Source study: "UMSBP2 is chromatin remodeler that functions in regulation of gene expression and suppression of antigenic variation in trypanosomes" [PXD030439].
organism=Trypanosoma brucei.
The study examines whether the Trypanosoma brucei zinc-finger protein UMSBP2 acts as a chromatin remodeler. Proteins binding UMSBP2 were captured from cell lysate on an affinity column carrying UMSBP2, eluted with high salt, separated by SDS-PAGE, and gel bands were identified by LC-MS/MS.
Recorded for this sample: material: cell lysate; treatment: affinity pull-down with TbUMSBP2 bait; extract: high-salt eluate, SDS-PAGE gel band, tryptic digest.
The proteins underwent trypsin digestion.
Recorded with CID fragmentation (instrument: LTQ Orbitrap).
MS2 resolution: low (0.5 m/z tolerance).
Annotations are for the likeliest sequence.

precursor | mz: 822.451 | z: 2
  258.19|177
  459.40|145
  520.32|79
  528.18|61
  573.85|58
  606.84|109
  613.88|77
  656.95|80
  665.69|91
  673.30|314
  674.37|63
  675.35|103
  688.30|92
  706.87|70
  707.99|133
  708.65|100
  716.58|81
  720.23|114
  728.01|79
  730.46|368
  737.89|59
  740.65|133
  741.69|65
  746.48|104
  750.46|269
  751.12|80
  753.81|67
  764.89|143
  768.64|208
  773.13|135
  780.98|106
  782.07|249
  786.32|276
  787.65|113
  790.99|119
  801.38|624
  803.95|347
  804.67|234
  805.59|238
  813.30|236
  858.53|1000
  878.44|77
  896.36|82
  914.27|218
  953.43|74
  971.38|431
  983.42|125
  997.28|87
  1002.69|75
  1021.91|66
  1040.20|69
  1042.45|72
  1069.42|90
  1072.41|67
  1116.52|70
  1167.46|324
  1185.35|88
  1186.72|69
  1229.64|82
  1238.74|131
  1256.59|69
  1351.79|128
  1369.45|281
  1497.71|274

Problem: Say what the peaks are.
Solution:
- 258.19: y2-17
- 459.40: y4
- 656.95: y13-18^2
- 665.69: y13^2
- 673.30: y6 or b6
- 716.58: y14^2
- 730.46: y7
- 773.13: y15^2
- 786.32: b7
- 801.38: y8
- 813.30: p-18^2
- 858.53: y9
- 896.36: b9-18
- 914.27: b9
- 971.38: y10 or b10
- 1167.46: b12-18
- 1185.35: b12
- 1229.64: y12
- 1256.59: b13
- 1369.45: b14
- 1497.71: b15

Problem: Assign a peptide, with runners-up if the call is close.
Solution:
1. VLTTEEIGAGDVALQK (prob. 99%)

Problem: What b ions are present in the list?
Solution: b7, b9, b12, b13, b14 and b15.

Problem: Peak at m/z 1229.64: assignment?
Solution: The peak at m/z 1229.64 is y12: the last 12 residues (EEIGAGDVALQK), charge 1+.